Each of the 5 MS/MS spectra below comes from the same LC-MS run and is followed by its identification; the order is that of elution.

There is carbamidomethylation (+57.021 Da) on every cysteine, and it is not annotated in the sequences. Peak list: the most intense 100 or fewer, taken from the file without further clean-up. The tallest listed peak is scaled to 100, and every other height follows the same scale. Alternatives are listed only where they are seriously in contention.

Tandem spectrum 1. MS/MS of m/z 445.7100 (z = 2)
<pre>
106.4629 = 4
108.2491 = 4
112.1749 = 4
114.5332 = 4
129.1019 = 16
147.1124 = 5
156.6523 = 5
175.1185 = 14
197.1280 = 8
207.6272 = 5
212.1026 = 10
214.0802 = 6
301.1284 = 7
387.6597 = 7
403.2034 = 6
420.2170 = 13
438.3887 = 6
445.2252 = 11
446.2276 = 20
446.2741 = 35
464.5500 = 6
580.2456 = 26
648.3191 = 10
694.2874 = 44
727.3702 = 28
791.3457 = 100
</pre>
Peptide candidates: {"VPNCSGTR": "99%"}
Assignments: y7 791.3457, y6 694.2874, y5 580.2456, y1 175.1185, y4 420.2170, internal-PN 212.1026, b2 197.1280, y7-NH3++ 387.6597

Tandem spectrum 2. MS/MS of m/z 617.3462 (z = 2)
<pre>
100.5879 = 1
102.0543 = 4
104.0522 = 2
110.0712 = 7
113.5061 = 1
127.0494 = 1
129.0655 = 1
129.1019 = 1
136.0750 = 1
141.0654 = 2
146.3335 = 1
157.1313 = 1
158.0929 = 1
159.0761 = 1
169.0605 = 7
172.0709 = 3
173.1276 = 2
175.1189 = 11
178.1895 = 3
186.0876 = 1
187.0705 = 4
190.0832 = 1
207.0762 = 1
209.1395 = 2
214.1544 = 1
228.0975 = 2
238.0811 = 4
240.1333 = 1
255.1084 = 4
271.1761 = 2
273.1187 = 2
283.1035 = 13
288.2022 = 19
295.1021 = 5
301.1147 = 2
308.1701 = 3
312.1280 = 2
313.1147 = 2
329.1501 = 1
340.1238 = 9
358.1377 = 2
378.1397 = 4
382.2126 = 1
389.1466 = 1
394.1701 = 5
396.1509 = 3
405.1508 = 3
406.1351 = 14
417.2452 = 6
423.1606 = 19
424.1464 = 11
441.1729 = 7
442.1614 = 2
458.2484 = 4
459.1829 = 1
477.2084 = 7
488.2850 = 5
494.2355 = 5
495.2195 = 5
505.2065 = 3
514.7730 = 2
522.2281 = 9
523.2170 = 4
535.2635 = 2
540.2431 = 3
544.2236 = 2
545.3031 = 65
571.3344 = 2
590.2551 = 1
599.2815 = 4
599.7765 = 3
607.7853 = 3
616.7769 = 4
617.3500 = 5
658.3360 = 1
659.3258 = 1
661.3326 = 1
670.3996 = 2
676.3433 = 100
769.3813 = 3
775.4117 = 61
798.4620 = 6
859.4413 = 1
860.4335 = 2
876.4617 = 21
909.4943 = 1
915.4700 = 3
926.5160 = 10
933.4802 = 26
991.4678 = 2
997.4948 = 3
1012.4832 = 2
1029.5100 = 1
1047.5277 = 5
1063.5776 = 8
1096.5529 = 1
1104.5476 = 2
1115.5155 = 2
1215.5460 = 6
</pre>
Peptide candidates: {"VAHQQVLPWR": "90%"}
Assignments: y1 175.1189, y7 926.5160, y8 1063.5776, imm H 110.0712, y6 798.4620, y3 458.2484, b3 308.1701, y5 670.3996, y4 571.3344, y7-NH3 909.4943, y1-NH3 158.0929

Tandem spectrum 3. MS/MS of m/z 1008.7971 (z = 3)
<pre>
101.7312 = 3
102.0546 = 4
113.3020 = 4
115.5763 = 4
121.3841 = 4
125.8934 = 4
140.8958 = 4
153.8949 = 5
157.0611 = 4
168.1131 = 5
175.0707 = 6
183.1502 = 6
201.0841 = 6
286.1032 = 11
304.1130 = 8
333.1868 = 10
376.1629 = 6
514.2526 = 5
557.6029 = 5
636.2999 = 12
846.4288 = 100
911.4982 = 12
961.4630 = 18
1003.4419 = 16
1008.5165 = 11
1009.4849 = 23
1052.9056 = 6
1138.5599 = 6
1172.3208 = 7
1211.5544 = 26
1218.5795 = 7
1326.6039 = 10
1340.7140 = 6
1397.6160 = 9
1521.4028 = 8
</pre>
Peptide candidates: {"SSEASQAEGRPQNVSVADSYDPISTDASR": "90%"}
Assignments: y8 846.4288, y11 1211.5544, y9 961.4630, b10 1003.4419, y6 636.2999, b3-H2O 286.1032, y3 333.1868, y13 1397.6160, b3 304.1130, b2 175.0707, internal-PISTD 514.2526, imm E 102.0546, b2-H2O 157.0611

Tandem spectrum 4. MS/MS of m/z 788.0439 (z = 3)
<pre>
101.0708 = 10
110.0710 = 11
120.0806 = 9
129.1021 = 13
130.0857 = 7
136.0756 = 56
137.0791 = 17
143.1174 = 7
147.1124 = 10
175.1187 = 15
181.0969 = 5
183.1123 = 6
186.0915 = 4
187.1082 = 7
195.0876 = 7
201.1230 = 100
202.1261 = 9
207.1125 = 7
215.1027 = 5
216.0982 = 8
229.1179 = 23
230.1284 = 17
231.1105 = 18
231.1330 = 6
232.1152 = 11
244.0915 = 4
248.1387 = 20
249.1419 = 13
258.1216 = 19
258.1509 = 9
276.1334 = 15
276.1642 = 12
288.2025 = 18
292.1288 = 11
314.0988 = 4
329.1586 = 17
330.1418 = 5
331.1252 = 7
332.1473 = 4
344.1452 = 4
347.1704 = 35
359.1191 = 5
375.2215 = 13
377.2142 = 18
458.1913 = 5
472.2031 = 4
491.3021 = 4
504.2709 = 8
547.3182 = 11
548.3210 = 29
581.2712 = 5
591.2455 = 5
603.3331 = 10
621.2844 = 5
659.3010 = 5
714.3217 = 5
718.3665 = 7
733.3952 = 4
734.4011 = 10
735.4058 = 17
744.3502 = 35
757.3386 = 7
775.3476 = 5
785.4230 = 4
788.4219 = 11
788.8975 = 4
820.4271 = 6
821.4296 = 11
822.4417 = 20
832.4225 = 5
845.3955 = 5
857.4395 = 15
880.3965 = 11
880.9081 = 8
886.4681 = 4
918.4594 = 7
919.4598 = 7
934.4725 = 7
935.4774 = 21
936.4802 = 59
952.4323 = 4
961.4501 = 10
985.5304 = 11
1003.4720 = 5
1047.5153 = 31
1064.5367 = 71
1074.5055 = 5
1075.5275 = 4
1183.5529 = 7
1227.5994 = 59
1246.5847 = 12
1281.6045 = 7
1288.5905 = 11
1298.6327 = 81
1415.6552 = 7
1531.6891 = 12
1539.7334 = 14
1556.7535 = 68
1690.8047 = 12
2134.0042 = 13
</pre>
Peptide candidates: {"DLSQDIHGHLGDIDQDVEVEK": "99%"}
Assignments: a2 201.1230, b2 229.1179, y19 2134.0042, y3 375.2215, y1-H2O 129.1021, y15 1690.8047, y11 1246.5847, b12 1288.5905, b16++ 880.3965, imm H 110.0710, y1 147.1124, imm Q 101.0708, y5 603.3331, y8 961.4501, a2 iso1 202.1261, y4 504.2709, y1-NH3 130.0857, y6 718.3665, b9 1003.4720

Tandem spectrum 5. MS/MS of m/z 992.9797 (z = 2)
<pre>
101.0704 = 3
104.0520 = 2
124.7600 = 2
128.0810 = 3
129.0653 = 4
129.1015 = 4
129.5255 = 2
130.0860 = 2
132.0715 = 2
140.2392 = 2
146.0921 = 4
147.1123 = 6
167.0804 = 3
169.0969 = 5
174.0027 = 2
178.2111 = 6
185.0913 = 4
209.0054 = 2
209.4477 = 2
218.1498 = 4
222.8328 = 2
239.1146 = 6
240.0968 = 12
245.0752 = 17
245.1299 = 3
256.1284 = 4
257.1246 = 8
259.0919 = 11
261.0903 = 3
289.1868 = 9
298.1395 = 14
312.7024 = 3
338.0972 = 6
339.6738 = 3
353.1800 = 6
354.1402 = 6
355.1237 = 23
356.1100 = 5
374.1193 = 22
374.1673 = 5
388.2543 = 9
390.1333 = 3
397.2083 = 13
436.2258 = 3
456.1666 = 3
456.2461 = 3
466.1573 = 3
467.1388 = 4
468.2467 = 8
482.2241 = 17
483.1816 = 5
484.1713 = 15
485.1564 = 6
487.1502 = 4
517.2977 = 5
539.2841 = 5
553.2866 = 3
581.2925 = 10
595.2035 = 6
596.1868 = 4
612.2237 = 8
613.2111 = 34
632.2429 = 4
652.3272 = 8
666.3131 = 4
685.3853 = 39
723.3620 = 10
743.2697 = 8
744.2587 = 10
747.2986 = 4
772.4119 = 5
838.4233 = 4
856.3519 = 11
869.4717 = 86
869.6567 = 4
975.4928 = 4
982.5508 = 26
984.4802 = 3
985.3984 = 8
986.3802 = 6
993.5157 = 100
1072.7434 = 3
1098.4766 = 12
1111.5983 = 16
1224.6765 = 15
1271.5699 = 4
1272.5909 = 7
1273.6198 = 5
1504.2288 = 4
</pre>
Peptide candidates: {"QQDEEMLELP[+15.9949]APAEVAAK": "95%"}
Assignments: y9 869.4717, y7 685.3853, b5-NH3 613.2111, y10 982.5508, b3-NH3 355.1237, internal-DEE 374.1193, internal-DE 245.0752, internal-P[+15.9949]APAE 482.2241, y11 1111.5983, y12 1224.6765, b4-NH3 484.1713, internal-PAE 298.1395, internal-PAEV 397.2083, b2-NH3 240.0968, b9-H2O 1098.4766, b7-H2O 856.3519, internal-EE 259.0919, b6-NH3 744.2587, internal-P[+15.9949]APAEV 581.2925, y4 388.2543, y3 289.1868, b6-H2O 743.2697, b8-H2O 985.3984, b5-H2O 612.2237, b2 257.1246, internal-PAEVA 468.2467, y1 147.1123, internal-P[+15.9949]APA 353.1800, b3-H2O 354.1402, b8-NH3 986.3802, b2-H2O 239.1146, b4-H2O 483.1816, internal-AP 169.0969, y5 517.2977, internal-DEE-H2O 356.1100, internal-PAEVAA 539.2841, y1-H2O 129.1015, internal-P[+15.9949]A 185.0913, y2 218.1498, a1 101.0704, internal-ML 245.1299, internal-EEM 390.1333, internal-EM 261.0903, y1-NH3 130.0860, imm M 104.0520

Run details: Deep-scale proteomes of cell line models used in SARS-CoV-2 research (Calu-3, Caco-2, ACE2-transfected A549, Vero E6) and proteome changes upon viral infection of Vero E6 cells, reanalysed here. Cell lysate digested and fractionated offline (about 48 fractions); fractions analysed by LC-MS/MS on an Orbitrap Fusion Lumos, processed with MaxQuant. Proteins were subjected to digestion with trypsin. Data were collected on Orbitrap Fusion Lumos.